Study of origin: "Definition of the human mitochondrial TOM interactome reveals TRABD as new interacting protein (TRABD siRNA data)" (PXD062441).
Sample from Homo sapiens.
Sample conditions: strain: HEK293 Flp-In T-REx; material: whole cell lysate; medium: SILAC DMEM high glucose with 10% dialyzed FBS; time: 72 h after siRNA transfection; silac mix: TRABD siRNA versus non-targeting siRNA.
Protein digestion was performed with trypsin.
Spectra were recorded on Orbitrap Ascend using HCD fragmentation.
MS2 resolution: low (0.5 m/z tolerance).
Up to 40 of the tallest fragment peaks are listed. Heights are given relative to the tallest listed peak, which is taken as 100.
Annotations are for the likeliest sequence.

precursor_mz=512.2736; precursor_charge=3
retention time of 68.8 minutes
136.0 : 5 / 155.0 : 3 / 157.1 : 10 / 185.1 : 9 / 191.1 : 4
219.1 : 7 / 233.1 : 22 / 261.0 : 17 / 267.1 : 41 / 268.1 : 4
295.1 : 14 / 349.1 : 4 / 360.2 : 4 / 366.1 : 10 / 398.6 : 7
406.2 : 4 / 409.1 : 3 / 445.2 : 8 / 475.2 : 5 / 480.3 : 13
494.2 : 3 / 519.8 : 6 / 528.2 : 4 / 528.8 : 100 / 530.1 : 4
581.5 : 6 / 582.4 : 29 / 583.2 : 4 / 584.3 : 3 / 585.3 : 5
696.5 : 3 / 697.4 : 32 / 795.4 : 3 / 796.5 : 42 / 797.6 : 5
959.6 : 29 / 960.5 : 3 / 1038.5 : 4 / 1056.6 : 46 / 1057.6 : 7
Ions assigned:
185.1,y1 +R[+10.0083]
445.2,y3 +FL
582.4,y4 +H
697.4,y5 +D
796.5,y6 +V
398.6,y6++
959.6,y7 +Y
480.3,y7++
1056.6,y8 +P
528.8,y8++
585.3,y9++ +L
295.1,b2 +FF
366.1,b3 +A
1038.5,y8-H2O
519.8,y8-H2O++
267.1,a2
136.0,imm. Y
583.2,y4 13C
797.6,y6 13C
960.5,y7 13C
1057.6,y8 13C
Rank 1: FFALPYVDHFLR[+10.0083]
Chance of being right: 99%
Molecular formula: C71[13C]6H105N13[15N]4O16; Monoisotopic mass: 1533.8008 Da; Intensity explained: 79%; Backbone bonds with an ion: 9 of 11; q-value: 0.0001; Observed mass: 1533.799 Da